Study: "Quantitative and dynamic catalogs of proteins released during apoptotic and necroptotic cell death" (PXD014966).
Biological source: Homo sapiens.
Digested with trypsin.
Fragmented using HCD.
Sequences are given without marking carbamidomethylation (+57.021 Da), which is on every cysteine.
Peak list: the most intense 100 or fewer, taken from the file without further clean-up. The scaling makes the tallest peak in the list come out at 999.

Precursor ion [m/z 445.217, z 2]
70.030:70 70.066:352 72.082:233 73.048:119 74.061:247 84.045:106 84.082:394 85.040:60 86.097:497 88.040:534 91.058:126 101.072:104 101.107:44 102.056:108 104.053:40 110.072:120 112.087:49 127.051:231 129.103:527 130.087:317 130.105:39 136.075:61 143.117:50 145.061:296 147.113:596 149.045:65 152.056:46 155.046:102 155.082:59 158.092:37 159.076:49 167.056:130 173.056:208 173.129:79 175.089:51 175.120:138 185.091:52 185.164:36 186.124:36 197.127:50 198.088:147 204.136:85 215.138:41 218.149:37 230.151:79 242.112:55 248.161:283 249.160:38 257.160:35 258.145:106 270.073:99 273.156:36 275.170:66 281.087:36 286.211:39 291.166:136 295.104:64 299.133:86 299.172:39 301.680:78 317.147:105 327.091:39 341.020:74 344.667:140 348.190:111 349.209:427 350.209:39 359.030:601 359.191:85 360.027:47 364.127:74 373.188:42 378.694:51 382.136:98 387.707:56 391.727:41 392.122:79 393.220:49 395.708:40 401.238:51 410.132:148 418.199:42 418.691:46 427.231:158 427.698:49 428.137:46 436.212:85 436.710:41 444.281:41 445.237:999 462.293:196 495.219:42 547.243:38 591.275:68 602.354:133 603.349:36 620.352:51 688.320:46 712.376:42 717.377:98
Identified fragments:
| m/z | ion |
|---|---|
| 147.113 | y1 +K |
| 248.161 | y2 +T |
| 349.209 | y3 +T |
| 462.293 | y4 +I |
| 717.377 | y7 +D[Dehydrated]GT |
| 359.191 | y7^2+ |
| 387.707 | y8^2+ +G |
| 173.056 | b2 +DG |
| 270.073 | b3 +D[Dehydrated] |
| 327.091 | b4 +G |
| 428.137 | b5 +T |
| 129.103 | y1-H2O |
| 130.087 | y1-NH3 |
| 230.151 | y2-H2O |
| 444.281 | y4-H2O |
| 602.354 | y6-H2O |
| 301.680 | y6-H2O^2+ |
| 378.694 | y8-H2O^2+ |
| 155.046 | b2-H2O |
| 410.132 | b5-H2O |
| 88.040 | a1 |
| 145.061 | a2 |
| 436.212 | parent-H2O^2+ |
| 74.061 | immonium T |
| 84.082 | immonium K-NH3 |
| 86.097 | immonium L/I |
| 101.107 | immonium K |
| 130.105 | y1-H2O iso1 |
| 350.209 | y3 iso1 |
| 436.710 | parent-H2O^2+ iso1 |
Top hit: DGD[Dehydrated]GTITTK (prob. 55%) / DGDGT[Dehydrated]ITTK (prob. 30%) / something unlisted (prob. 15%)
Source protein: Calmodulin-1 (CALM1, P0DP23) | Species: Homo sapiens | Precursor neutral mass: 888.419 Da